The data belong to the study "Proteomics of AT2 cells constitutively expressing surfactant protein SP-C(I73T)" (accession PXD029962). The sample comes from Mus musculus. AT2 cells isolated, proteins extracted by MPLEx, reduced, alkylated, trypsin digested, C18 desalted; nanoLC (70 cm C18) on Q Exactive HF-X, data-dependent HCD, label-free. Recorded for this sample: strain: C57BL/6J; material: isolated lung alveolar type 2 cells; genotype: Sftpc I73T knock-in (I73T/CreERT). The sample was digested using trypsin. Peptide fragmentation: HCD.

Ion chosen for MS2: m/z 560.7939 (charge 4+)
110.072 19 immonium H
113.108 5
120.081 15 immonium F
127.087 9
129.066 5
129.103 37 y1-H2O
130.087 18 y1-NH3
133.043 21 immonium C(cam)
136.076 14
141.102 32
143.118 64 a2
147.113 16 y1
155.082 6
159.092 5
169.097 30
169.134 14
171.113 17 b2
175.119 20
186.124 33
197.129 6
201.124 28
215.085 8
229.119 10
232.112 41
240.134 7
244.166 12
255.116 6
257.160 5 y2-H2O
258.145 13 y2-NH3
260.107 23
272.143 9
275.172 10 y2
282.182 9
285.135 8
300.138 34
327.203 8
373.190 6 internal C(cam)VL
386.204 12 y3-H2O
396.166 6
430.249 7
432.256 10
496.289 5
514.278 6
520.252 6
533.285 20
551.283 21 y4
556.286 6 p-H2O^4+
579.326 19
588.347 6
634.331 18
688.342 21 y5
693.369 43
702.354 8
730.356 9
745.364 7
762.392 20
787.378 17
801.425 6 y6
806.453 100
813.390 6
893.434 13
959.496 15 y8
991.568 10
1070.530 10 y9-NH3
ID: AVC(cam)VLK(cam)GDGPVQGTIHFEQK (doubtful)
Measured neutral mass: 2239.146 Da